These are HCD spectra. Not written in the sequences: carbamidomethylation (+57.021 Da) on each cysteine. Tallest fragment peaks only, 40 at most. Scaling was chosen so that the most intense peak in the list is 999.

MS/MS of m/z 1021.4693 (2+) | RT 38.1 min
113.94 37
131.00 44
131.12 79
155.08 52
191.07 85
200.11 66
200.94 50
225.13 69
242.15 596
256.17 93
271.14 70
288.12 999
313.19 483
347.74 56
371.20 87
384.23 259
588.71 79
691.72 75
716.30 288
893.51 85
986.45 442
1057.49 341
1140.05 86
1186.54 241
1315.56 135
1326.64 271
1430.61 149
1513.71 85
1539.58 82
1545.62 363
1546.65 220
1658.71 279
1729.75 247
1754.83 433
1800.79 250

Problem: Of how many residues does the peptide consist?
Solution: Number of residues: 20.

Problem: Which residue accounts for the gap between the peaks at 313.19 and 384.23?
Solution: Taking the difference yields 71.04, in agreement with alanine (A), residue mass 71.04.

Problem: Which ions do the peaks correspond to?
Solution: y2 +GN(deam) (191.07); y3 +P (288.12); y7 (716.30); y10 +GGR (986.45); y11 +A (1057.49); y12 +E (1186.54); y13 +E (1315.56); y14 +D (1430.61); y15 +D (1545.62); y16 +L (1658.71); y17 +A (1729.75); y18 +A (1800.79); b2 +LQ (242.15); b3 +A (313.19); b4 +A (384.23); b13 (1326.64); b17 (1754.83); b2-NH3 (225.13); PG internal (155.08); QA internal (200.11); AAL internal (256.17); QAA internal (271.14)

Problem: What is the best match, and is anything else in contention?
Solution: LQAALDDEEAGGRPAMEPGN(deam)
Assignment confidence: secure, 99%
Other contenders: none close

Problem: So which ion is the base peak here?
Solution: m/z 288.12: y3, the last 3 residues (PGN), charge 1+.